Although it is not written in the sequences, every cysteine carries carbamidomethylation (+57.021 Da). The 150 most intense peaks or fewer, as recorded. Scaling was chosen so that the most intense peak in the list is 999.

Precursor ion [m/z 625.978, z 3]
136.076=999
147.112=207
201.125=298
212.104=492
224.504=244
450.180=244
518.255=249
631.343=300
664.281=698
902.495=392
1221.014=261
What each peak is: 147.112 -> y(1) | 518.255 -> y(4) | 631.343 -> y(5) | 902.495 -> y(8) | 664.281 -> b(5) | 212.104 -> int PN | 136.076 -> immonium Y
Potential peptides:
1. YHESFPNVSALLEQNK, good, 90%
Formula: C84H126N22O27
Explained intensity: 76%
Protein match: Uncharacterized protein (SMACR_03336, A0A8S8ZG01)
Location: 1619-1634
Organism: Sordaria macrospora
Precursor neutral mass: 1874.912 Da

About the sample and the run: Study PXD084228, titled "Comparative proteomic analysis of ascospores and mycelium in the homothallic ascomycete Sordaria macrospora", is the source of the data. The biological material was derived from Sordaria macrospora. Recorded for this sample: genotype: wild type; medium: SWG medium. Protease: trypsin. The fragmentation method was HCD, and the measurements were made on Q Exactive HF.